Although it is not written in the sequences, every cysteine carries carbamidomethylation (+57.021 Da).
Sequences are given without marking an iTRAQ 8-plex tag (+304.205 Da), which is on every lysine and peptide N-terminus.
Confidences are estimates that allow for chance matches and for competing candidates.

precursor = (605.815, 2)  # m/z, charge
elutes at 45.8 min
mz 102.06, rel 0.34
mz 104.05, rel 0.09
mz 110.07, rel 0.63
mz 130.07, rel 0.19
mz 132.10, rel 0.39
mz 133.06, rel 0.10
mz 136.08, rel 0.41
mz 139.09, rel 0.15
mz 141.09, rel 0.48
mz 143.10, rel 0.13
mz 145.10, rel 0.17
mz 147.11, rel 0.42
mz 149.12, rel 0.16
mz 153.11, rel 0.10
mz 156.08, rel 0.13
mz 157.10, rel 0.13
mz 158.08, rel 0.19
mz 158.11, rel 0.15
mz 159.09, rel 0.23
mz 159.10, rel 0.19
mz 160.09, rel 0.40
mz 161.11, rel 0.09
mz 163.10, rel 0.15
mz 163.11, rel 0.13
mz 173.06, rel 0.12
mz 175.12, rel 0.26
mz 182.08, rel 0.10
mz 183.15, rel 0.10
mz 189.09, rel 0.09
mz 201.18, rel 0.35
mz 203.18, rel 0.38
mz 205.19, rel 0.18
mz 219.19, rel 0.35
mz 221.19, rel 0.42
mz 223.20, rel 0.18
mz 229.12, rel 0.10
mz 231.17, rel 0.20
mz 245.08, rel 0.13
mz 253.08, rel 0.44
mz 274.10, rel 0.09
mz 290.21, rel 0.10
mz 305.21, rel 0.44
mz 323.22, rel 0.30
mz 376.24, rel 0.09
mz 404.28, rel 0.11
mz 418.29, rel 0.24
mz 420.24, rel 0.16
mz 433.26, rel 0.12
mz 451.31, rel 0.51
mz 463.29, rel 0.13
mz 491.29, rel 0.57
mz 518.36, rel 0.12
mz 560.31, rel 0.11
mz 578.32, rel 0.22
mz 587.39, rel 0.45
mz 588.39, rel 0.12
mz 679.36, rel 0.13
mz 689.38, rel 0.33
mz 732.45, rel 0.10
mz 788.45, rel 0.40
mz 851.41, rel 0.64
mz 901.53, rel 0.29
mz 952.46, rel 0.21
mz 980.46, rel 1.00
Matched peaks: 102.06 imm E | 132.10 y1 | 159.09 imm W | 231.17 y2 | 274.10 int. TGD | 463.29 a1 | 491.29 b1 | 560.31 b2-H2O | 578.32 b2 | 679.36 b3 | 851.41 b5 | 952.46 a6 | 980.46 b6
Suggested sequence: WSTGDEVL
Confidence: secure, 98%
Modifications: only the fixed ones; Matched intensity: 27%; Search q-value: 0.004; Protein: C-type lectin domain-containing protein (C7M84_018752, A0A423SGI0); Position in protein: 797-804; Neutral mass: 1209.615 Da; Cleavage: one end was not made by the enzyme

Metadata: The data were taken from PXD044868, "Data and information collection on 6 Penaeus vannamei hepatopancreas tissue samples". Source species: Penaeus vannamei. Recorded for this sample: material: hepatopancreas; treatment: white spot syndrome virus infection; time: 12 h post infection. Proteins were proteolysed with trypsin. The instrument was Q Exactive HF.